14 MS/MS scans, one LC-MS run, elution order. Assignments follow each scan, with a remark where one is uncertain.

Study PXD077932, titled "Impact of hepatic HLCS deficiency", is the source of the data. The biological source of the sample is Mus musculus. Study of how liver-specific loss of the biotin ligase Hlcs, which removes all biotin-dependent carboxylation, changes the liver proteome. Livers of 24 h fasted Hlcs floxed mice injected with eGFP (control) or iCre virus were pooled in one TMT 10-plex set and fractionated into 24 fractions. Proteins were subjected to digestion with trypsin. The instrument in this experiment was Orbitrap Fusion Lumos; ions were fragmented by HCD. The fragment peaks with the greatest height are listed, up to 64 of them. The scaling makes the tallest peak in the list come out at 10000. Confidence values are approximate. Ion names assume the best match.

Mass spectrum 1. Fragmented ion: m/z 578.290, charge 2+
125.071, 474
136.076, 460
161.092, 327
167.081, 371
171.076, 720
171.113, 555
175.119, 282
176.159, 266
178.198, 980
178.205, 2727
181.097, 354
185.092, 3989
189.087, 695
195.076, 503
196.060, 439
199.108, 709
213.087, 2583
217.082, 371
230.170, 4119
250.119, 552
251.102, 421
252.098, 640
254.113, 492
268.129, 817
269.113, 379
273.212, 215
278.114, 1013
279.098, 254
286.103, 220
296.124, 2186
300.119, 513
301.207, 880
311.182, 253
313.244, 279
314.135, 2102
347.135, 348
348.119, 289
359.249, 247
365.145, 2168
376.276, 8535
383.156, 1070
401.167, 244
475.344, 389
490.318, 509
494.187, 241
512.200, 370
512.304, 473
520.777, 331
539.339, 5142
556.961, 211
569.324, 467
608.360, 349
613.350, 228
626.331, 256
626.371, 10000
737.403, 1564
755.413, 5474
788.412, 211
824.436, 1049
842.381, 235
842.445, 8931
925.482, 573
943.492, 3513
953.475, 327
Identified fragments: 376.276 y1 +K(tmt); 539.339 y2 +Y; 626.371 y3 +S; 755.413 y4 +E; 842.445 y5 +S; 943.492 y6 +T; 520.777 y7++ +P; 213.087 b2 +DP; 314.135 b3 +T; 401.167 b4 +S; 359.249 y1-NH3; 608.360 y3-H2O; 737.403 y4-H2O; 824.436 y5-H2O; 925.482 y6-H2O; 195.076 b2-H2O; 296.124 b3-H2O; 383.156 b4-H2O; 512.200 b5-H2O; 185.092 a2; 161.092 int(TS-CO); 171.076 int(TS-H2O); 171.113 int(PT-CO); 181.097 int(PT-H2O); 189.087 int(TS); 199.108 int(PT); 217.082 int(SE); 251.102 int(SY); 136.076 immonium Y; 230.170 intact tag
ID: DPTSESYK(tmt)
Confidence in the match: 0.99
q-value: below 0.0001

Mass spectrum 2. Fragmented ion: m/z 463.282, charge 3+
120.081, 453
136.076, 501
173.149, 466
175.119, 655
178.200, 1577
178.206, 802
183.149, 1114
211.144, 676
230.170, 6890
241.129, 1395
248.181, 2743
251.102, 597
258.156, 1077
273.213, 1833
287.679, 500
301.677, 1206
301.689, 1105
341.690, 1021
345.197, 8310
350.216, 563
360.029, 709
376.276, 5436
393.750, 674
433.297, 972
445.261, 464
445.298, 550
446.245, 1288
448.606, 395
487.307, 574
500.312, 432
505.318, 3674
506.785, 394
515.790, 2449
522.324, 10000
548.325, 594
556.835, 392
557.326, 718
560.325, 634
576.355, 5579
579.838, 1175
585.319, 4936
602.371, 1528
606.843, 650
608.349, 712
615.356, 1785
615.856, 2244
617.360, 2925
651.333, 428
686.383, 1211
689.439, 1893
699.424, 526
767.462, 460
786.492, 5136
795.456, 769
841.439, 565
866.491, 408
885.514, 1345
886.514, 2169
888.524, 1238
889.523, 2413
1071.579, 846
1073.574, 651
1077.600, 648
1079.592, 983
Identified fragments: 376.276 y1 +K(tmt); 505.318 y2 +E; 576.355 y3 +A; 689.439 y4 +L; 786.492 y5 +P; 393.750 y5++; 522.324 y7++ +TR; 345.197 b1 +(tmt)-N(deam); 446.245 b2 +T; 301.677 b3++ +R; 506.785 b7++; 487.307 y2-H2O; 585.319 b3-NH3; 341.690 b4-NH3++; 795.456 b5-NH3; 866.491 b6-NH3; 183.149 int(PL-CO); 211.144 int(PL); 258.156 int(TR); 230.170 intact tag
ID: (tmt)-N(deam)TRPLAEK(tmt)
Confidence in the match: 0.99
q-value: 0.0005

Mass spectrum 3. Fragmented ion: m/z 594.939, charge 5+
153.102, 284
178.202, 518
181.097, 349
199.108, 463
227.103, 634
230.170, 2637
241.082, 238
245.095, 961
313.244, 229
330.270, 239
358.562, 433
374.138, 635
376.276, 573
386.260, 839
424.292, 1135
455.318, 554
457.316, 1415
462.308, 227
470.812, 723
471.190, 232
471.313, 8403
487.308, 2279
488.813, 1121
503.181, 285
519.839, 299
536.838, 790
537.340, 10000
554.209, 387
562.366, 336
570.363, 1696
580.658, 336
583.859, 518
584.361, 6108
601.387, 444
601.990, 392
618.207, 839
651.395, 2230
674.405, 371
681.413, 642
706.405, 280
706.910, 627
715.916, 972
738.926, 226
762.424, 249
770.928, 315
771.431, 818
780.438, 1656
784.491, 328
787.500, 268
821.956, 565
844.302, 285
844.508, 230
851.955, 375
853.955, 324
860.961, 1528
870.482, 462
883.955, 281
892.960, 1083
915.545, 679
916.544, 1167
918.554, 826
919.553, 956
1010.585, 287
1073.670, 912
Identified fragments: 376.276 y1 +K(tmt); 424.292 y3++ +NK(tmt); 488.813 y4++ +E; 1073.670 y5 +P; 537.340 y5++; 358.562 y5+++; 651.395 y7++ +DL; 715.916 y8++ +E; 780.438 y9++ +E; 853.955 y10++ +M(ox); 601.990 y11+++ +P; 487.308 b2 +K(tmt)E; 584.361 b3 +P; 471.313 b4++ +K(tmt); 519.839 b5++ +P; 706.405 b8++ +EPM(ox); 770.928 b9++ +E; 892.960 b11++ +ED; 706.910 y8-H2O++; 771.431 y9-H2O++; 821.956 y10-CH4SO++; 462.308 b4-H2O++; 883.955 b11-H2O++; 330.270 a1; 199.108 int(EP-CO); 227.103 int(EP); 245.095 int(PM(ox)); 374.138 int(EPM(ox)); 455.318 int(PK(tmt)); 471.190 int(PEPM(ox)); 503.181 int(EPM(ox)E); 618.207 int(PM(ox)EED); 681.413 int(EPK(tmt)P); 230.170 intact tag
ID: K(tmt)EPK(tmt)PEPM(ox)EEDLPENK(tmt)K(tmt)
Confidence in the match: 0.95
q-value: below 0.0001

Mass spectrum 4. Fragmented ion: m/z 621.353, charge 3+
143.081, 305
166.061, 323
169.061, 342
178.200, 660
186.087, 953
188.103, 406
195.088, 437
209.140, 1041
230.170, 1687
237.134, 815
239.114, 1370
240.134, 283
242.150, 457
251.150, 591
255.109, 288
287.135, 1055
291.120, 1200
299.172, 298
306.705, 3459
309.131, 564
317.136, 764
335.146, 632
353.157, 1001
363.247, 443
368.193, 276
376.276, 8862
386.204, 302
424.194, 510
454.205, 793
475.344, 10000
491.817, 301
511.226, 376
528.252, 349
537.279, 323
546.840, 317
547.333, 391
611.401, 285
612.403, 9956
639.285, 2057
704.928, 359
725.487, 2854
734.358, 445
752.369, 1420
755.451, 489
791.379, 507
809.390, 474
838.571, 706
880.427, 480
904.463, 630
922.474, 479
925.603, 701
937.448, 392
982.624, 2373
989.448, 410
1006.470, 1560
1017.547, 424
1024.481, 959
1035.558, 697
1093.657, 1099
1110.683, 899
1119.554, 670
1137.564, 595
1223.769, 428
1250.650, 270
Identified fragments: 376.276 y1 +K(tmt); 475.344 y2 +V; 612.403 y3 +H; 306.705 y3++; 1223.769 y9; 704.928 y11++ +GQ; 755.451 y12++ +T; 353.157 b3 +NTH; 454.205 b4 +T; 511.226 b5 +G; 639.285 b6 +Q; 1250.650 b12; 335.146 b3-H2O; 188.103 a2; 186.087 int(GQ); 209.140 int(VH-CO); 237.134 int(VH); 239.114 int(TH); 287.135 int(TGQ); 386.204 int(TGQV); 424.194 int(HTGQ); 230.170 intact tag
ID: NTHTGQVRGSLVHVK(tmt)
Confidence in the match: 0.75
Also possible: NTHTGQVRGSVLHVK(tmt), probability 0.15
The order of two neighbouring residues is in doubt.

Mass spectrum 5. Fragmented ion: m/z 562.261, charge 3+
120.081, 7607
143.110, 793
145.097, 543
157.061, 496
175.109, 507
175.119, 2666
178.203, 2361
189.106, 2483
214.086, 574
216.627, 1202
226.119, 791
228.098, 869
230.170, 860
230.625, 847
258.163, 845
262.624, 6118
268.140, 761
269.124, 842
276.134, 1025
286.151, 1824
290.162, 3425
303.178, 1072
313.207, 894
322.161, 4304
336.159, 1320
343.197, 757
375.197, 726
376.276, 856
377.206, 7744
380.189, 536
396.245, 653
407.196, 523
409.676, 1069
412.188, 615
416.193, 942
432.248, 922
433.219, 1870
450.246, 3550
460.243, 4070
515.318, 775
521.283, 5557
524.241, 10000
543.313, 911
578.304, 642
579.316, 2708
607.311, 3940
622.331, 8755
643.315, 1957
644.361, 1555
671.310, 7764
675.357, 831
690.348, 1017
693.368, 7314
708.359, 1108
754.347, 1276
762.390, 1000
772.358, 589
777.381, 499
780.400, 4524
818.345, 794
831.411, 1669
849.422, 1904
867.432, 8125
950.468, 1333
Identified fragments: 175.119 y1 +R; 303.178 y2 +Q; 450.246 y3 +F; 521.283 y4 +A; 622.331 y5 +T; 693.368 y6 +A; 780.400 y7 +S; 867.432 y8 +S; 524.241 b2 +(tmt)-MM(diox); 671.310 b3 +F; 818.345 b4 +M(ox); 286.151 y2-NH3; 433.219 y3-NH3; 675.357 y6-H2O; 762.390 y7-H2O; 849.422 y8-H2O; 950.468 y9-CH4SO; 754.347 b4-CH4SO; 643.315 a3; 276.134 int(FQ); 120.081 immonium F; 230.170 intact tag
ID: (tmt)-MM(diox)FM(ox)SSATAFQR
Confidence in the match: 0.60
Also possible: (tmt)-M(diox)MFM(ox)SSATAFQR, probability 0.30
The doubt is over which residue is modified.

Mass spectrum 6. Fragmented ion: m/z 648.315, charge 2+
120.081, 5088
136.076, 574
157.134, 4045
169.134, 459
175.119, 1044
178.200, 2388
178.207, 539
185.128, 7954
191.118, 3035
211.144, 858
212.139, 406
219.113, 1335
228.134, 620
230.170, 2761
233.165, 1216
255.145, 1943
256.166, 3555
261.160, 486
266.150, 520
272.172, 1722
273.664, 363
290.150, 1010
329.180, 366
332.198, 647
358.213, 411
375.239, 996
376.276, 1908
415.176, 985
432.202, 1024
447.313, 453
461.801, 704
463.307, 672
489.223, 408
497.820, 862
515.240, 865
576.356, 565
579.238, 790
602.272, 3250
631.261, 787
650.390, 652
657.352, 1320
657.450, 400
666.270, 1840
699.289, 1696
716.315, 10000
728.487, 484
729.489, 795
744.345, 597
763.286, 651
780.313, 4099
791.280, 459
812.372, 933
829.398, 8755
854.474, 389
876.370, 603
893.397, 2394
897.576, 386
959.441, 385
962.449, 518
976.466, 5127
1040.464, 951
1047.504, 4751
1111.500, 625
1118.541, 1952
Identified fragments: 175.119 y1 +R; 272.172 y2 +P; 432.202 y3 +C(cam); 579.238 y4 +M(ox); 666.270 y5 +S; 780.313 y6 +N; 893.397 y7 +L; 1040.464 y8 +F; 1111.500 y9 +A; 185.128 b2 +LA; 256.166 b3 +A; 255.145 y2-NH3; 415.176 y3-NH3; 515.240 y4-CH4SO; 602.272 y5-CH4SO; 716.315 y6-CH4SO; 763.286 y6-NH3; 829.398 y7-CH4SO; 876.370 y7-NH3; 976.466 y8-CH4SO; 1047.504 y9-CH4SO; 1118.541 y10-CH4SO; 157.134 a2; 290.150 int(AAF); 332.198 int(AFL); 120.081 immonium F
ID: LAAFLNSM(ox)C(cam)PR
Confidence in the match: 0.99
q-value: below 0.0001

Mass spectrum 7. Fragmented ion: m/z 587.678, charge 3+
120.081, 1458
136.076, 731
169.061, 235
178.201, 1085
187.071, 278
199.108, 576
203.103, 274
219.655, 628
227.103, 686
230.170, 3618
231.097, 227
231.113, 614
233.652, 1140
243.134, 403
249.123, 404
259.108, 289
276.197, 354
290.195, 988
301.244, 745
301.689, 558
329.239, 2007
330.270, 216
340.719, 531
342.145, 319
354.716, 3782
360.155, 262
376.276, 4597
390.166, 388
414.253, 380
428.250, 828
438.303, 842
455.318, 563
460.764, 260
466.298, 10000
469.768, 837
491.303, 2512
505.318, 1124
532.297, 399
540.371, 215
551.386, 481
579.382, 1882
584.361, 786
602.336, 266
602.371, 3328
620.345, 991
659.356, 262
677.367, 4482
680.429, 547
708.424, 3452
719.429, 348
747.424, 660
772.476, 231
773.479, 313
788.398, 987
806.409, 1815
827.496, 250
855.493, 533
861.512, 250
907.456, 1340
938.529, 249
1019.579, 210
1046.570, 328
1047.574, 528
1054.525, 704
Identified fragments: 376.276 y1 +K(tmt); 505.318 y2 +E; 602.371 y3 +P; 301.689 y3++; 772.476 y5 +GL; 455.318 b2 +K(tmt)P; 584.361 b3 +E; 747.424 b4 +Y; 1046.570 b7 +LEG; 620.345 b9-NH3++; 330.270 a1; 719.429 a4; 136.076 immonium Y; 230.170 intact tag
ID: K(tmt)PEYLEGLPEK(tmt)
Confidence in the match: 0.95
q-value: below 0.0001

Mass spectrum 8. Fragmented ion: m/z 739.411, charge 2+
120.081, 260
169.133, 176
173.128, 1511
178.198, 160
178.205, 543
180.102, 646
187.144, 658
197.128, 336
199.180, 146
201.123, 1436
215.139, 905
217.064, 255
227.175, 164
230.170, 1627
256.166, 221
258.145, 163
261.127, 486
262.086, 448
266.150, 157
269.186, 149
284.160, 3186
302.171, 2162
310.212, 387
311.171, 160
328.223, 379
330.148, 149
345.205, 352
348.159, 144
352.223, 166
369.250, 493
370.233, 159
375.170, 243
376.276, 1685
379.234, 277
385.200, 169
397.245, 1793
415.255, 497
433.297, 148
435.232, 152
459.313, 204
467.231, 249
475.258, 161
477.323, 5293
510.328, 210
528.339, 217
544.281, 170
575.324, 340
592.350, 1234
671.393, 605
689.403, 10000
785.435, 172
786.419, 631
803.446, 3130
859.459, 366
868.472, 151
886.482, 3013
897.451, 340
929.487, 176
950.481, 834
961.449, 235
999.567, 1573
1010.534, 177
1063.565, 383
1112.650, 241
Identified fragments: 376.276 y1 +K(tmt); 477.323 y2 +T; 592.350 y3 +D; 689.403 y4 +P; 803.446 y5 +N; 950.481 y6 +M(ox); 1063.565 y7 +L; 201.123 b2 +SL; 302.171 b3 +T; 415.255 b4 +L; 528.339 b5 +L; 459.313 y2-H2O; 575.324 y3-NH3; 671.393 y4-H2O; 785.435 y5-H2O; 786.419 y5-NH3; 886.482 y6-CH4SO; 467.231 y6-NH3++; 999.567 y7-CH4SO; 1112.650 y8-CH4SO; 284.160 b3-H2O; 397.245 b4-H2O; 510.328 b5-H2O; 173.128 a2; 187.144 int(LT-CO); 197.128 int(LT-H2O); 199.180 int(LL-CO); 215.139 int(LT); 227.175 int(LL); 261.127 int(LM(ox)); 262.086 int(M(ox)N); 310.212 int(LTL-H2O); 328.223 int(LTL); 375.170 int(LM(ox)N); 475.258 int(TLLM(ox)); 230.170 intact tag
ID: SLTLLM(ox)NPDTK(tmt)
Confidence in the match: 0.99
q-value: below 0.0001

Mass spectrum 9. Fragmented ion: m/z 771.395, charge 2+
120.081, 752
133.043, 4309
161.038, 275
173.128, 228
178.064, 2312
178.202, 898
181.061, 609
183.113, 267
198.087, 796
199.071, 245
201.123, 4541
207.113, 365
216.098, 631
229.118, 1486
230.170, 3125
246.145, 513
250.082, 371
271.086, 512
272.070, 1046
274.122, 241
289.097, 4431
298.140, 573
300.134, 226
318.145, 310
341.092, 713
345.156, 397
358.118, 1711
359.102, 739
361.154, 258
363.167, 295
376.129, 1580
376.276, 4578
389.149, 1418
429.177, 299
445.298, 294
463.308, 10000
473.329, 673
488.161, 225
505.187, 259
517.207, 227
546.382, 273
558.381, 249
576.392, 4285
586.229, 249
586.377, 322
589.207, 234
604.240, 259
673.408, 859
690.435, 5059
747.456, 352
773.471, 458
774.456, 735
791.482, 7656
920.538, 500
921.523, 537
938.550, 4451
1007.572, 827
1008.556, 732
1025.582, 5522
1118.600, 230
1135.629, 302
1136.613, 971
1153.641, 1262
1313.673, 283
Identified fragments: 376.276 y1 +K(tmt); 463.308 y2 +S; 576.392 y3 +L; 690.435 y4 +N; 791.482 y5 +T; 938.550 y6 +F; 1025.582 y7 +S; 1153.641 y8 +Q; 1313.673 y9 +C(cam); 229.118 b2 +DI; 389.149 b3 +C(cam); 517.207 b4 +Q; 604.240 b5 +S; 445.298 y2-H2O; 558.381 y3-H2O; 673.408 y4-NH3; 773.471 y5-H2O; 774.456 y5-NH3; 920.538 y6-H2O; 921.523 y6-NH3; 1007.572 y7-H2O; 1008.556 y7-NH3; 1135.629 y8-H2O; 1136.613 y8-NH3; 586.229 b5-H2O; 201.123 a2; 361.154 a3; 198.087 int(QS-H2O); 216.098 int(QS); 274.122 int(IC(cam)); 289.097 int(C(cam)Q); 345.156 int(QSF-H2O); 358.118 int(C(cam)QS-H2O); 363.167 int(QSF); 376.129 int(C(cam)QS); 120.081 immonium F; 133.043 immonium C(cam); 230.170 intact tag
ID: DIC(cam)QSFTNLSK(tmt)
Confidence in the match: 0.99
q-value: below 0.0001

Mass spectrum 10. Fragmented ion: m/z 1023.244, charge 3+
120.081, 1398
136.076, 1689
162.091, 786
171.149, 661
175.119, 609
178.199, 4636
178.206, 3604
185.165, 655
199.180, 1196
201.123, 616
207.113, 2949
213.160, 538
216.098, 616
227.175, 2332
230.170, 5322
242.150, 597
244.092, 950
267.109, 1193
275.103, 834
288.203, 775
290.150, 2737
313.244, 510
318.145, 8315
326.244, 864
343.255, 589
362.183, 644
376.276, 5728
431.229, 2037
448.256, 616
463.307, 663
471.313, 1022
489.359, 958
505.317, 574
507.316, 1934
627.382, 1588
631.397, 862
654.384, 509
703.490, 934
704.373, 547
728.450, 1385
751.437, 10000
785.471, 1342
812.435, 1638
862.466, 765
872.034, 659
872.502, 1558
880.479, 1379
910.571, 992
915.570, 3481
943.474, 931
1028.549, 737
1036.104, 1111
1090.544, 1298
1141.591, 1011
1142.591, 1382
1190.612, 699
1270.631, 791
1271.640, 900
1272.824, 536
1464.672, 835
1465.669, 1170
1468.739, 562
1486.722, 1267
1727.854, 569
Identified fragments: 376.276 y1 +K(tmt); 489.359 y2 +I; 703.490 y4 +TL; 915.570 y6 +PD; 1272.824 y7 +K(tmt); 872.034 y11++; 1036.104 y14++ +NVD; 227.175 b2 +LL; 326.244 b3 +V; 812.435 b7; 199.180 a2; 230.170 intact tag
ID: LLVLEDENANVDEVELK(tmt)PDTLIK(tmt)
Confidence in the match: 0.90
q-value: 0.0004

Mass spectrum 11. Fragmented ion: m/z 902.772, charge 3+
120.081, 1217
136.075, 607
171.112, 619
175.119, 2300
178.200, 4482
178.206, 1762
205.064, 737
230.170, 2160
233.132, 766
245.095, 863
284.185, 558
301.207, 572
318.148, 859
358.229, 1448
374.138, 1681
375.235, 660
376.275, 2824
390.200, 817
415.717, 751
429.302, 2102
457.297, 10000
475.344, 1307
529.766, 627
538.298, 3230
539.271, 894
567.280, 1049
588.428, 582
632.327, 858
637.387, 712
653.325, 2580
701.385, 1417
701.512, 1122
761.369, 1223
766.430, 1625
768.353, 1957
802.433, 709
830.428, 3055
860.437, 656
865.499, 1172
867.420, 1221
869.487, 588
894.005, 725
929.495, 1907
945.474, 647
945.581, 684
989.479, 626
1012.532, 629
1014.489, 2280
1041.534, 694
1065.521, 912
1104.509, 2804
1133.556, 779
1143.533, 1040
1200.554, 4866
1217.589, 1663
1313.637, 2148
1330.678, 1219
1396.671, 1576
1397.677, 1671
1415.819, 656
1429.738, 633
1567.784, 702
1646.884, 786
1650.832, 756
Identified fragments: 175.119 y1 +R; 375.235 y3 +TV; 538.298 y4 +Y; 653.325 y5 +D; 768.353 y6 +D; 867.420 y7 +V; 1014.489 y8 +F; 1143.533 y9 +E; 1200.554 y10 +G; 1313.637 y11 +L; 301.207 b1 +(tmt)-A; 358.229 b2 +G; 457.297 b3 +V; 1133.556 b9; 1396.671 y12-CH4SO; 429.302 a3; 171.112 int(GL); 318.148 int(GLM(ox)); 120.081 immonium F; 136.075 immonium Y; 230.170 intact tag; 1397.677 y12-CH4SO 13C
ID: (tmt)-AGVPM(diox)EVMGLM(ox)LGEFVDDYTVR
Confidence in the match: 0.60
Also possible: (tmt)-AGVPMEVM(diox)GLM(ox)LGEFVDDYTVR, probability 0.30
The doubt is over which residue is modified.

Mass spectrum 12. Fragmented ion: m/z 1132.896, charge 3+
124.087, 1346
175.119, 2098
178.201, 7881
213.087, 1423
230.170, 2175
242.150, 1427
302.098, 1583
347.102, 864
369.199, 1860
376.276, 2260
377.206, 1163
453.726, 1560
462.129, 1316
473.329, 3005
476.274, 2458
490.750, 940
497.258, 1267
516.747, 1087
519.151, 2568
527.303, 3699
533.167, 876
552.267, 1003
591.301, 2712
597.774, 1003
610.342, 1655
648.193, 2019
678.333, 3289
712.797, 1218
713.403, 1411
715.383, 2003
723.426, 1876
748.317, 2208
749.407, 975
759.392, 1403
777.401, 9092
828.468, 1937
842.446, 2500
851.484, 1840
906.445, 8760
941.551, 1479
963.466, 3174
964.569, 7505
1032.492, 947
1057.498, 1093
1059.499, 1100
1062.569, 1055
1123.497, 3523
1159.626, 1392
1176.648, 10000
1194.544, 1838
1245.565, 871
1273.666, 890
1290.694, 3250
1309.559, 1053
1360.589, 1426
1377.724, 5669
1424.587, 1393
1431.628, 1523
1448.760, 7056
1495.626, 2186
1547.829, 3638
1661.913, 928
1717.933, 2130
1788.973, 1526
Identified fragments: 175.119 y1 +R; 369.199 y3 +GH; 497.258 y4 +Q; 610.342 y5 +L; 723.426 y6 +L; 851.484 y7 +Q; 964.569 y8 +L; 1176.648 y10 +PD; 1290.694 y11 +N; 1377.724 y12 +S; 1448.760 y13 +A; 1547.829 y14 +V; 1717.933 y16 +GL; 1788.973 y17 +A; 377.206 b1 +(tmt)-M(ox); 476.274 b2 +V; 591.301 b3 +N(deam); 678.333 b4 +S; 777.401 b5 +V; 906.445 b6 +E; 963.466 b7 +G; 1123.497 b8 +C(cam); 1194.544 b9 +A; 1309.559 b10 +D; 1424.587 b11 +D; 1495.626 b12 +A; 1062.569 y9-NH3; 1159.626 y10-NH3; 1273.666 y11-NH3; 527.303 b3-CH4SO; 713.403 b5-CH4SO; 759.392 b5-H2O; 842.446 b6-CH4SO; 1059.499 b8-CH4SO; 1245.565 b10-CH4SO; 1360.589 b11-CH4SO; 1431.628 b12-CH4SO; 749.407 a5; 213.087 int(PD); 242.150 int(LQ); 302.098 int(ADD); 347.102 int(EGC(cam)); 462.129 int(C(cam)ADD); 230.170 intact tag
ID: (tmt)-M(ox)VN(deam)SVEGC(cam)ADDALAGLVASNPDLQLLQGHR
Confidence in the match: 0.99
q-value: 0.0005

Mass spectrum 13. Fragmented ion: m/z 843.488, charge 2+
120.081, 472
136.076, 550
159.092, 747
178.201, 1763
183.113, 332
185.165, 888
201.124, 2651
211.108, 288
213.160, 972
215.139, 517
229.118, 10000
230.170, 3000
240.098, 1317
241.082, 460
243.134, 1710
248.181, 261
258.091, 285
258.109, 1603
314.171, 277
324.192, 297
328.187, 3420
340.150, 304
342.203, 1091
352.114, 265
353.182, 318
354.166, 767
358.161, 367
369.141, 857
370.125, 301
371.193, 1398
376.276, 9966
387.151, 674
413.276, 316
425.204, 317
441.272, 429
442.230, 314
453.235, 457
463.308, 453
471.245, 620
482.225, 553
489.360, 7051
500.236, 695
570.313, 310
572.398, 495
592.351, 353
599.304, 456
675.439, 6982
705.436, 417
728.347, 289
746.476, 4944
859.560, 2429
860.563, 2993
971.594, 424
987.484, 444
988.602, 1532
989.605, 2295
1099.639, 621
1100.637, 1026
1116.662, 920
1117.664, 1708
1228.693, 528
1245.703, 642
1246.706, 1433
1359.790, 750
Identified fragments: 376.276 y1 +K(tmt); 489.360 y2 +L; 675.439 y3 +W; 746.476 y4 +A; 859.560 y5 +L; 988.602 y6 +E; 1116.662 y7 +Q; 1245.703 y8 +E; 229.118 b2 +VE; 328.187 b3 +V; 441.272 b4 +L; 570.313 b5 +E; 1099.639 y7-NH3; 211.108 b2-H2O; 201.124 a2; 413.276 a4; 185.165 int(VL-CO); 213.160 int(VL); 215.139 int(LE-CO); 240.098 int(EQ-H2O); 243.134 int(LE); 258.109 int(EQ); 314.171 int(ELA); 324.192 int(EVL-H2O); 342.203 int(EVL); 353.182 int(LEQ-H2O); 369.141 int(EQE-H2O); 371.193 int(LEQ); 387.151 int(EQE); 442.230 int(QELA); 471.245 int(EVLE); 500.236 int(LEQE); 159.092 immonium W; 230.170 intact tag
ID: VEVLEQELAWLK(tmt)
Confidence in the match: 0.99
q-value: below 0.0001

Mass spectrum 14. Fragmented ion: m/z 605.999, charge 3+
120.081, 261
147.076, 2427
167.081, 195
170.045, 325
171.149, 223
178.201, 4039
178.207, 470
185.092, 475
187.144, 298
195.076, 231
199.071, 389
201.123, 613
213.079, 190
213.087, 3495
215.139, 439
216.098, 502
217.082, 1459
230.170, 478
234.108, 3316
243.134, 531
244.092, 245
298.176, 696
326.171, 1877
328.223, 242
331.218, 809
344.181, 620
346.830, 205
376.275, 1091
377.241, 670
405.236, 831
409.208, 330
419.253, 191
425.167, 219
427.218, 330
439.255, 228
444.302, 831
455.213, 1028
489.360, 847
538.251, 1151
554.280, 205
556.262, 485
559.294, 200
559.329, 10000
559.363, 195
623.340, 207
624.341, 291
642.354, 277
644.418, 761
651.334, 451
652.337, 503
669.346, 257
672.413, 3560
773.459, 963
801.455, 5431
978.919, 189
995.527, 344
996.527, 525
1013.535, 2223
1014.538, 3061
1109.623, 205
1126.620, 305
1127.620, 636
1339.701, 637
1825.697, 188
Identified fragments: 147.076 y1 +Q; 234.108 y2 +S; 331.218 b1 +(tmt)-T; 444.302 b2 +I; 559.329 b3 +D; 672.413 b4 +I; 801.455 b5 +E; 1013.535 b7 +PD; 1126.620 b8 +I; 216.098 y2-H2O; 217.082 y2-NH3; 995.527 b7-H2O; 644.418 a4; 773.459 a5; 185.092 int(PD-CO); 187.144 int(TL-CO); 201.123 int(LS); 213.087 int(PD); 215.139 int(TL); 243.134 int(IE); 326.171 int(PDI); 328.223 int(TLL); 344.181 int(IET); 455.213 int(DIEP); 556.262 int(PDIET); 669.346 int(PDIETL); 230.170 intact tag
ID: (tmt)-TIDIEPDIETLLSQ
Confidence in the match: 0.99
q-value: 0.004